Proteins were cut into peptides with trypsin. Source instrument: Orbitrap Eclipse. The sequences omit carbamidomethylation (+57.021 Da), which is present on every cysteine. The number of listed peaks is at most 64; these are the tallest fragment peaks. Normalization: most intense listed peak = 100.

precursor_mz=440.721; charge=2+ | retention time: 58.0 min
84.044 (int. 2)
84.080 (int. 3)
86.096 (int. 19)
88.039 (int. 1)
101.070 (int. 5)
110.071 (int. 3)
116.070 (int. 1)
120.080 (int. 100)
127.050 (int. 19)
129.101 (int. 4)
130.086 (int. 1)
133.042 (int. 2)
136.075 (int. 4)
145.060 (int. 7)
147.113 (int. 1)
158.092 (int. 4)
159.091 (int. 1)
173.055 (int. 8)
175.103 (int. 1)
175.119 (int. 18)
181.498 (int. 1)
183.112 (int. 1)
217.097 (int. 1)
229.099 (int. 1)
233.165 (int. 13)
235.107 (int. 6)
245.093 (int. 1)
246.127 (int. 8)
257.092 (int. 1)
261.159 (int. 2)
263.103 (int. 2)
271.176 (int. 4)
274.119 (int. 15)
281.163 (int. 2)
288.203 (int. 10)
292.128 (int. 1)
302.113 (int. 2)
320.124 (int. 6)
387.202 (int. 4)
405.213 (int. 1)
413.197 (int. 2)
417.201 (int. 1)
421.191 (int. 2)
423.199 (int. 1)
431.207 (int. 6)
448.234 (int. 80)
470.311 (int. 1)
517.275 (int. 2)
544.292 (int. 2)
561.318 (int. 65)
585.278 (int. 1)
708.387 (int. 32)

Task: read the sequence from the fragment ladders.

The precursor sits at m/z 440.721 with charge 2+, so the neutral mass is 879.427 Da.

y ladder, starting at 19.018 for water plus a proton, read from the C-terminus:
y1 175.119: +156.101 = R
y2 288.203: +113.084 = L/I
y3 448.234: +160.031 = C(+57.02)
y4 561.318: +113.084 = L/I
y5 708.387: +147.069 = F
Remainder from the last y ion to MH+: 172.05 = perhaps D + G (order unknown)

Reading the b ions from the N-terminus, with a proton (1.007) as the start:
b2 173.055: +172.048 = perhaps D + G (order unknown)
b3 320.124: +147.069 = F

The steps fix {172.048}FLCLR, where a mass stands for residues that they leave open. Read L as L or I.

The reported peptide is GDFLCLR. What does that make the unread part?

The gap of 172.048 is GD, calculated 172.048.
Whole peptide: calculated 879.427 Da, measured 879.427.

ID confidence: 99%
Peak labels: 175.119 y1; 288.203 y2; 448.234 y3; 561.318 y4; 281.163 y4²⁺; 708.387 y5; 173.055 b2; 320.124 b3; 158.092 y1-NH3; 271.176 y2-NH3; 431.207 y3-NH3; 544.292 y4-NH3; 302.113 b3-H2O; 145.060 a2; 292.128 a3; 233.165 internal-FL-CO; 235.107 internal-DF-CO; 246.127 internal-LC-CO; 261.159 internal-FL; 263.103 internal-DF; 274.119 internal-LC; 421.191 internal-FLC; 86.096 Imm-L/I; 88.039 Imm-D; 120.080 Imm-F; 133.042 Imm-C(cam)